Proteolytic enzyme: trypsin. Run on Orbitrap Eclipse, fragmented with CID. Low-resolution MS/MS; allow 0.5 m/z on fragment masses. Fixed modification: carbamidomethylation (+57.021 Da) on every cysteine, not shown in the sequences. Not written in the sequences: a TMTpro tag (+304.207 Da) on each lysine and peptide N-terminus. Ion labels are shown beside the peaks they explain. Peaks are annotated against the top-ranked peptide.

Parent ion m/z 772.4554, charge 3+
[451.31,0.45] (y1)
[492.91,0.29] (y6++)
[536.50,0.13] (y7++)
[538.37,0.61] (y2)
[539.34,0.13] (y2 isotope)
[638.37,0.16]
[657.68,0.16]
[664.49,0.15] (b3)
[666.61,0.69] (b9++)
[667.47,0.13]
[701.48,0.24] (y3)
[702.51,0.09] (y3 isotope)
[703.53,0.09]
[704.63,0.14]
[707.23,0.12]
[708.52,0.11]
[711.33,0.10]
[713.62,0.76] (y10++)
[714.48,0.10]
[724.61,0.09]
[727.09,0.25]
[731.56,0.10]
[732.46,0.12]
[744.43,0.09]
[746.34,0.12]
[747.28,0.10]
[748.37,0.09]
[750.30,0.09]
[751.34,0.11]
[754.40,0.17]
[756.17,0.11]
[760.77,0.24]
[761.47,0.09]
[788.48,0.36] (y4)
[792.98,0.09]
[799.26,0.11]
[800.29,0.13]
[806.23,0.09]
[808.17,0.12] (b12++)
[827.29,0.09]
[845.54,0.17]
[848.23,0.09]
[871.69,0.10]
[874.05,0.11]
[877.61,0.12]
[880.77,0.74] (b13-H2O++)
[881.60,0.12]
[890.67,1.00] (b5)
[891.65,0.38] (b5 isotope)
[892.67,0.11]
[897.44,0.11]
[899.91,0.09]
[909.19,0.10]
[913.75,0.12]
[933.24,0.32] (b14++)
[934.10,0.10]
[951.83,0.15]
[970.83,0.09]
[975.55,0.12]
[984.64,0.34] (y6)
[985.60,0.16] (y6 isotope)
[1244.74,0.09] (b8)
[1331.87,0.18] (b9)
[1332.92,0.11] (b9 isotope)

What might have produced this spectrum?
LFVLLPEQSPVSYSK (confidence 0.99)

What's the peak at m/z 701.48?
What appears at m/z 701.48 is y3, namely the last 3 residues (YSK), charge 1+.